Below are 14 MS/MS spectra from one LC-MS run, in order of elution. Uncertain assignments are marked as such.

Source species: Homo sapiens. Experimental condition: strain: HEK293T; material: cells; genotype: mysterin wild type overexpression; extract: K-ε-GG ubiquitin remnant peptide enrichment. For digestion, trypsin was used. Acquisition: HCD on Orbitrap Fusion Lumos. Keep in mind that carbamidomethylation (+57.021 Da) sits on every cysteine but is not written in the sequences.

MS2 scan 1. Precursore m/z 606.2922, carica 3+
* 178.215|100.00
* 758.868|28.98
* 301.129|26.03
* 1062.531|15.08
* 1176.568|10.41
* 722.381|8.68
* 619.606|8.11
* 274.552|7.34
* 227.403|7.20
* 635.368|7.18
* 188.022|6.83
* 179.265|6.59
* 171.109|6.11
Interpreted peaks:
722.381	y5
1062.531	y8 +PNE
1176.568	y9 +N
758.868	y12++ +PDK
301.129	b2 +YH
Proposed peptides: {"YHPDKNPNEGEK[GG]FK": 0.85, "another sequence or form": 0.15}
Modified residues: a diglycine remnant of ubiquitin on K12; Elemental formula: C80H117N23O26; Share of listed intensity explained: 37%; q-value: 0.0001; Protein's organism: Homo sapiens; Observed mass: 1815.855 Da

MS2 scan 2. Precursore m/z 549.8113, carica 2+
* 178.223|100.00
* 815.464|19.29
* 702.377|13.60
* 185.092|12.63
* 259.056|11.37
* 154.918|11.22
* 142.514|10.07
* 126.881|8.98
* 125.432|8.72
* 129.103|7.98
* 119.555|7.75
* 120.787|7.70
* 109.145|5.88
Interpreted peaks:
702.377	y5
815.464	y6 +L
185.092	b2 +SP
129.103	y1-H2O
Proposed peptides: {"SPVLDTK[GG]PK": 0.80, "SPVLDTKPK[GG]": 0.10}
Protein's organism: Homo sapiens; Observed mass: 1097.608 Da

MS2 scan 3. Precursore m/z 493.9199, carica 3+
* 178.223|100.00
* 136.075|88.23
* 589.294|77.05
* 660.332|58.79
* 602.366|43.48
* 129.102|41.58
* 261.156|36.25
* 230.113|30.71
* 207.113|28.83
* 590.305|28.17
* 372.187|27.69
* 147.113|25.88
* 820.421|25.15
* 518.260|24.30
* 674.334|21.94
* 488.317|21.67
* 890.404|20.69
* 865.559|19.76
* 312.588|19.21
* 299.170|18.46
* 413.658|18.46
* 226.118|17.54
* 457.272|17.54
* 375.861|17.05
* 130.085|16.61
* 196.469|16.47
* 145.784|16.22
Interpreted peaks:
147.113	y1 +K
261.156	y2 +N
518.260	y4 +EQ
589.294	y5 +A
660.332	y6 +A
820.421	b6
129.102	y1-H2O
130.085	y1-NH3
372.187	y3-NH3
207.113	a2
136.075	immonium Y
Proposed peptides: {"YAK[GG]LTEAAEQNK": 0.99}
Modified residues: a diglycine remnant of ubiquitin on K3; Elemental formula: C63H102N18O23; Share of listed intensity explained: 51%; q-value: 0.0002; Protein's organism: Homo sapiens; Observed mass: 1478.738 Da

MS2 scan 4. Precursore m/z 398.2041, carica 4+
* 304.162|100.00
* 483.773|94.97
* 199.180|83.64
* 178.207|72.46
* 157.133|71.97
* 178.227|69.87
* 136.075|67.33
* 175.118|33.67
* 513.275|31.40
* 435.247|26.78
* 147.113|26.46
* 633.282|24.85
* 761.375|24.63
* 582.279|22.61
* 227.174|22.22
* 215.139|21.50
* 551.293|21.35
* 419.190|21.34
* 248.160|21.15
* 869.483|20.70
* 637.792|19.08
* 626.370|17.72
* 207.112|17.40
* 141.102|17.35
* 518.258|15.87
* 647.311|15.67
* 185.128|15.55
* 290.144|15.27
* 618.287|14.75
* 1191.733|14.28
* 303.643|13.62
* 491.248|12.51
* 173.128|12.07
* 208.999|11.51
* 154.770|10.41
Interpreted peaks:
175.118	y1 +R
304.162	y2 +E
419.190	y3 +D
518.258	y4 +V
633.282	y5 +D
761.375	y6 +K
582.279	y8++ +K[GG]C
185.128	b2 +AL
637.792	y9-H2O++
157.133	a2
Proposed peptides: {"ALLEK[GG]CKDVDER": 0.90, "ALLEKCK[GG]DVDER": 0.10}
Modified residues: a diglycine remnant of ubiquitin on K5; Elemental formula: C65H112N20O24S; Share of listed intensity explained: 32%; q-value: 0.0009; Protein's organism: Homo sapiens; Observed mass: 1588.787 Da

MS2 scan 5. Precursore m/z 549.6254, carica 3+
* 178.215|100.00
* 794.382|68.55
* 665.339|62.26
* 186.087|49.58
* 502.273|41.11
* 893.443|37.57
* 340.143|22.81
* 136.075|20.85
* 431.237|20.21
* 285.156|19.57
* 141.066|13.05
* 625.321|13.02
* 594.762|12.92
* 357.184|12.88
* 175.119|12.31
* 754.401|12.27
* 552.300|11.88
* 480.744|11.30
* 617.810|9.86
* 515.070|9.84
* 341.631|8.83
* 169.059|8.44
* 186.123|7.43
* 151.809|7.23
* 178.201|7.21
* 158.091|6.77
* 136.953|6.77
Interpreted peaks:
175.119	y1 +R
431.237	y3 +QQ
502.273	y4 +A
665.339	y5 +Y
794.382	y6 +E
893.443	y7 +V
625.321	y9++ +NK[GG]
186.087	b2 +AN
285.156	b3 +V
169.059	b2-NH3
158.091	a2
136.075	immonium Y
Proposed peptides: {"ANVLNK[GG]VEYAQQR": 0.99}
Modified residues: a diglycine remnant of ubiquitin on K6; Elemental formula: C70H115N23O23; Share of listed intensity explained: 59%; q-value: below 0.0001; Protein's organism: Homo sapiens; Observed mass: 1645.854 Da

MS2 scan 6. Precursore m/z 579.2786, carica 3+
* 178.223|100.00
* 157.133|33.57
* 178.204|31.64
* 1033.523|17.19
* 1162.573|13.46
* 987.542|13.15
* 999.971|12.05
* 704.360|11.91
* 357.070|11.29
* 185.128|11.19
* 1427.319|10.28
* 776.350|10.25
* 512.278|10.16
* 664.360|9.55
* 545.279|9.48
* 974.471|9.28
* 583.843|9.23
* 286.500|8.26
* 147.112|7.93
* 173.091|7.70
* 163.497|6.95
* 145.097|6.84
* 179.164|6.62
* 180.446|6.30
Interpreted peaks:
147.112	y1 +K
704.360	y5
1033.523	y7 +SK[GG]
1162.573	y8 +E
776.350	y11++ +EEM
185.128	b2 +AL
157.133	a2
Proposed peptides: {"ALEEMESK[GG]EWLEK": 0.90}
Modified residues: a diglycine remnant of ubiquitin on K8; Elemental formula: C75H118N18O27S; Share of listed intensity explained: 28%; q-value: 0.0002; Protein's organism: Homo sapiens; Observed mass: 1734.814 Da

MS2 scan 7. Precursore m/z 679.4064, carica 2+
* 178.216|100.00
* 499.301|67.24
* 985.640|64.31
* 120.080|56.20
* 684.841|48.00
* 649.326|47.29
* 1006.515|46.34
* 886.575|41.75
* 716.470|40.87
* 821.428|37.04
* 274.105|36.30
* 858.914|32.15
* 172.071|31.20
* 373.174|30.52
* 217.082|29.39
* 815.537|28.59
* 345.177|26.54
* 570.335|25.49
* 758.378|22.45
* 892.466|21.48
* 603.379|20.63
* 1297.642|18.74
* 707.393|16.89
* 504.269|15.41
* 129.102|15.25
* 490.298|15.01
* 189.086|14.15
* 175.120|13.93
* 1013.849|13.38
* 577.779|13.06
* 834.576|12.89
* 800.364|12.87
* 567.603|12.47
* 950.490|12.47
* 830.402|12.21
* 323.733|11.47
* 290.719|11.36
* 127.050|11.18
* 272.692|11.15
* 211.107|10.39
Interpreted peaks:
490.298	y3 +TK[GG]K
603.379	y4 +L
716.470	y5 +L
815.537	y6 +V
886.575	y7 +A
985.640	y8 +V
217.082	b2 +SE
274.105	b3 +G
373.174	b4 +V
129.102	y1-H2O
189.086	a2
345.177	a4
Proposed peptides: {"SEGVVAVLLTK[GG]K": 0.98}
Modified residues: a diglycine remnant of ubiquitin on K11; Elemental formula: C60H108N16O19; Share of listed intensity explained: 33%; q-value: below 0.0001; Protein's organism: Homo sapiens; Observed mass: 1356.798 Da
Probably co-isolated: GNFGGSFAGSFGGAGGHAPGVAR, charge 3, m/z 678.99; its peaks: b2 172.071, y1 175.120, y5 499.301, y6 570.335, y7 707.393, y12 1006.515, y15 1297.642

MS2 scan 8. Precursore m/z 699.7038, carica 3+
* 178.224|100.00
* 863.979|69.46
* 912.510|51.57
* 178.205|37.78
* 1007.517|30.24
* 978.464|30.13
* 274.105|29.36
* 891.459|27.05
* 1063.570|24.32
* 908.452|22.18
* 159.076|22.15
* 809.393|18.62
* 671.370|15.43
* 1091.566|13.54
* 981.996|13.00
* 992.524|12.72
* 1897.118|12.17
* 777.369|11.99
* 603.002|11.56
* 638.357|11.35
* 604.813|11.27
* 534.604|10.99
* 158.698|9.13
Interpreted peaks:
992.524	y8
1063.570	y9 +A
863.979	y15++
912.510	y16++ +P
159.076	b2 +SA
274.105	b3 +D
Proposed peptides: {"SADPPPAIWVATTK[GG]STVNK": 0.55, "SADPPPAIWVATTKSTVNK[GG]": 0.35}
Protein's organism: Homo sapiens; Observed mass: 2096.090 Da

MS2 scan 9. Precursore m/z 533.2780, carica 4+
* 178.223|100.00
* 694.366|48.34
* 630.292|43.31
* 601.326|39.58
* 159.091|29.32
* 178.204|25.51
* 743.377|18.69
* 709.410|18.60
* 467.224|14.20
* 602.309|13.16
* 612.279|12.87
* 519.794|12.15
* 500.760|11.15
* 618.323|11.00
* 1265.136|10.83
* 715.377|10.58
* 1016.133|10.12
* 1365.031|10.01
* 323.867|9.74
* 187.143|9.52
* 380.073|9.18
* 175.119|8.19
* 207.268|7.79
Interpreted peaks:
175.119	y1 +R
709.410	y6
519.794	y8++ +SK[GG]
601.326	y9++ +Y
694.366	y10++ +W
467.224	b4
630.292	b5 +Y
743.377	b6 +I
612.279	b5-H2O
715.377	a6
159.091	immonium W
Proposed peptides: {"HTLDYIWYSK[GG]HALNVR": 0.90}
Modified residues: a diglycine remnant of ubiquitin on K10; Elemental formula: C98H144N28O26; Share of listed intensity explained: 53%; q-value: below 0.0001; Protein's organism: Homo sapiens; Observed mass: 2129.083 Da

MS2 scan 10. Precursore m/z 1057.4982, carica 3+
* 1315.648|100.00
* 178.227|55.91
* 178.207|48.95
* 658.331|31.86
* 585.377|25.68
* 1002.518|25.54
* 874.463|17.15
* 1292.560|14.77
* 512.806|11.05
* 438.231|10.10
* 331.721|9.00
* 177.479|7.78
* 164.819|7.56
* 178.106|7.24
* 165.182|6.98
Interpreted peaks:
585.377	y5
874.463	y8 +SSD
1002.518	y10 +GA
1315.648	y13 +PSE
658.331	y13++
1292.560	b11
Proposed peptides: {"FLNK[GG]SSEDDAASESFLPSEGASSDPVTLR": 0.60, "another sequence or form": 0.40}
Observed mass: 3169.473 Da

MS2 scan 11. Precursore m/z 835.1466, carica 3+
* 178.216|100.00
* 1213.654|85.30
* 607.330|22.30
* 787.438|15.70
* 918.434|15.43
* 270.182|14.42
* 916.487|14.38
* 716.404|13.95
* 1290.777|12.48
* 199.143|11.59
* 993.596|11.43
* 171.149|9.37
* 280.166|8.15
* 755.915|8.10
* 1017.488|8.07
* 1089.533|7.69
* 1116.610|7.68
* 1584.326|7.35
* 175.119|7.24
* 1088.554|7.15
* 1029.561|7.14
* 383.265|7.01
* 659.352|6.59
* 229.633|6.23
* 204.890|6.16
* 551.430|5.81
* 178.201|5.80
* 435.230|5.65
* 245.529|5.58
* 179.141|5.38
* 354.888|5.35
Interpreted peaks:
175.119	y1 +R
716.404	y6
787.438	y7 +A
916.487	y8 +E
1029.561	y9 +L
1116.610	y10 +S
1213.654	y11 +P
607.330	y11++
755.915	y14++ +PTV
199.143	b2 +VV
270.182	b3 +A
383.265	b4 +L
993.596	b9
1290.777	b12 +PTV
171.149	a2
Proposed peptides: {"VVALASK[GG]PLPTVPSLEAAQQLTR": 0.99}
Modified residues: a diglycine remnant of ubiquitin on K7; Elemental formula: C111H191N31O34; Share of listed intensity explained: 55%; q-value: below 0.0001; Protein's organism: Homo sapiens; Observed mass: 2502.418 Da

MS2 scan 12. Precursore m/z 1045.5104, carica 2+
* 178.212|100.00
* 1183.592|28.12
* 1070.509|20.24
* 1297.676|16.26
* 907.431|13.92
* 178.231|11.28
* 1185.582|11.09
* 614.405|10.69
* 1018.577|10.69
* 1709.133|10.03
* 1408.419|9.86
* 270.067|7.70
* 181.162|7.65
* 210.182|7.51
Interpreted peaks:
1070.509	y9
907.431	b7
1183.592	b9 +LY
Proposed peptides: {"MYDAAK[GG]LLYNNVSNFGR": 0.60, "another sequence or form": 0.40}
Observed mass: 2089.006 Da

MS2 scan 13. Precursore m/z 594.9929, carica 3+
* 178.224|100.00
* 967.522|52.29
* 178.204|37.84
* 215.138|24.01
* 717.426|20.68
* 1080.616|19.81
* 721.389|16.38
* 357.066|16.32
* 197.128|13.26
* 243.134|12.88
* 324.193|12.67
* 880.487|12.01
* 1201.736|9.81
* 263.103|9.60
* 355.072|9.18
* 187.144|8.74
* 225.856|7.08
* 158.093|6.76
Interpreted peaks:
717.426	y5
880.487	y6 +Y
967.522	y7 +S
721.389	y11++
243.134	b2 +EL
324.193	b3-H2O
215.138	a2
263.103	internal DF
Proposed peptides: {"ELVVDFLSYK[GG]LSQK": 0.70, "ELVVDFLSYKLSQK[GG]": 0.15}
Protein's organism: Homo sapiens; Observed mass: 1781.957 Da

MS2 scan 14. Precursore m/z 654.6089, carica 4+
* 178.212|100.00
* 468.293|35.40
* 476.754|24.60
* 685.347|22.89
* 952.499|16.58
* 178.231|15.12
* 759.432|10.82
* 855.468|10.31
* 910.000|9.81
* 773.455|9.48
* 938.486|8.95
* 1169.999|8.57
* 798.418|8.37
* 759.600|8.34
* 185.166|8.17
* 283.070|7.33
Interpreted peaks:
468.293	y4
685.347	y6 +GC
798.418	y7 +I
952.499	y9 +PG
476.754	y9++
Proposed peptides: {"K[GG]YSNKLQILNSIFPGIGCPVPR": 0.40, "KYSNK[GG]LQILNSIFPGIGCPVPR": 0.15, "another sequence or form": 0.45}
Observed mass: 2614.406 Da